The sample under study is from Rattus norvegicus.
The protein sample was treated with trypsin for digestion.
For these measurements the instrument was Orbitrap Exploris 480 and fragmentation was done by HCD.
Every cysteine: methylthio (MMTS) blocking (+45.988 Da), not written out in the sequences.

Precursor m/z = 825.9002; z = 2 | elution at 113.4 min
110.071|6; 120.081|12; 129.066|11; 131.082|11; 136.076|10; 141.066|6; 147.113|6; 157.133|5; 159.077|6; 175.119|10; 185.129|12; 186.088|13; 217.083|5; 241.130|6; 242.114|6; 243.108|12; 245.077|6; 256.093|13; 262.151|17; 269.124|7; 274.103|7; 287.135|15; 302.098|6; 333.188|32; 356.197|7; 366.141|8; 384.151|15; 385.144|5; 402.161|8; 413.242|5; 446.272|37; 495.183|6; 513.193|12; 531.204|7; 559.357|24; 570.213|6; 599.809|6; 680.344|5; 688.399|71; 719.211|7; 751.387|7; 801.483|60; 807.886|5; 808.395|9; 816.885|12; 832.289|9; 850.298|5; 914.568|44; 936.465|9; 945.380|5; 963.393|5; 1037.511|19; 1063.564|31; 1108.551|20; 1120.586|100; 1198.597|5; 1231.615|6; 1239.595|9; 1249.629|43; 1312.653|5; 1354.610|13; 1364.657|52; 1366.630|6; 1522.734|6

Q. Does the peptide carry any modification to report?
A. None to report.

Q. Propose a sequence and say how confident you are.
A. GAGTDEGCLIEILASR
Chance of being right: 0.99
Not ruled out: none found

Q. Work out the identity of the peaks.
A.
mz,ion
129.07,b2
131.08,int GT-CO
141.07,int GT-H2O
157.13,int LA-CO
159.08,int GT
175.12,y1
185.13,int LA
186.09,b3
217.08,int TD
245.08,int DE
256.09,int GTD-H2O
262.15,y2
269.12,b4-H2O
274.10,int GTD
287.14,b4
302.10,int DEG
333.19,y3
384.15,b5-H2O
402.16,b5
446.27,y4
513.19,b6-H2O
531.20,b6
559.36,y5
570.21,b7-H2O
688.40,y6
719.21,b8-H2O
801.48,y7
816.89,p-H2O²⁺
832.29,b9-H2O
914.57,y8
945.38,b10-H2O
963.39,b10
1063.56,y9
1120.59,y10
1231.62,y11-H2O
1249.63,y11
1364.66,y12
1522.73,y14

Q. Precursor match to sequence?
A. The calculated m/z is 825.8949, so the error is +6.4 ppm.